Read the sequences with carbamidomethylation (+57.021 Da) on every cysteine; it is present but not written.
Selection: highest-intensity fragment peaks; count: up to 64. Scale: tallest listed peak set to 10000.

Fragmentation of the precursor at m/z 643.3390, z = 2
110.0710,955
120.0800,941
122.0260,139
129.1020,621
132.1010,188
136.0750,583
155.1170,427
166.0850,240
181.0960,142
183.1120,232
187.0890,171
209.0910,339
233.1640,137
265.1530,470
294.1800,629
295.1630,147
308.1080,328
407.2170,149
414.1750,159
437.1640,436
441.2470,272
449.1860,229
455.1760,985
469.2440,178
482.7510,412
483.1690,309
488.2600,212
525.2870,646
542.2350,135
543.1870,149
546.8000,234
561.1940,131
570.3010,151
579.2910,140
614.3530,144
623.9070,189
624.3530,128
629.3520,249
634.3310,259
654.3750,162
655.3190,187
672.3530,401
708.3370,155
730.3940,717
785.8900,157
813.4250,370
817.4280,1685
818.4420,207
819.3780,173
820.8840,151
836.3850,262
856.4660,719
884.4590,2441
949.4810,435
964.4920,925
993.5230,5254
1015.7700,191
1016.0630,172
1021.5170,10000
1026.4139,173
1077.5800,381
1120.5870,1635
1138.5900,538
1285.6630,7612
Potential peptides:
#1 (-17.03)-QPIFSTRAHVF (confidence 99%)
Mods: cyclisation to pyroglutamate on the N-terminus
Chemical formula: C61H88N16O15
Calculated mass: 1284.6615 Da
Precursor error: +1.5 ppm
Backbone bonds with an ion: 9 of 10
Residues whose order the peaks leave open: Q1-P2
Assignments:
110.0710  imm H
120.0800  imm F
166.0850  y1
181.0960  a2
209.0910  b2
265.1530  y2
294.1800  a3
407.2170  b7 2+
441.2470  a4
469.2440  b4
482.7510  y8 2+
629.3520  y5
634.3310  precursor-H2O 2+
730.3940  y6
813.4250  b7
817.4280  y7
856.4660  a8
884.4590  b8
964.4920  y8
993.5230  a9
1021.5170  b9
1077.5800  y9
1120.5870  b10
1285.6630  precursor

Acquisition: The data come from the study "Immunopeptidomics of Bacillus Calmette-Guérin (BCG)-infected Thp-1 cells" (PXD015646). PMA-differentiated THP-1 cells infected with BCG-GFP; lysis, immunoprecipitation with W6/32 (HLA class I), acid elution, RP-HPLC cleanup into two pooled fractions (odd/even); nanoLC-MS/MS on Orbitrap Fusion Lumos, HCD, searched with no enzyme specificity. Recorded for this sample: organism: Homo sapiens infected with Mycobacterium bovis BCG; strain: THP-1; material: macrophage-like cells (PMA-differentiated); treatment: infection with BCG-GFP; extract: HLA class I-bound peptides (W6/32 immunoprecipitation); fraction: pooled odd HPLC fractions. A protease was not used on the sample before the peptides were measured. Spectra were acquired on Orbitrap Fusion Lumos.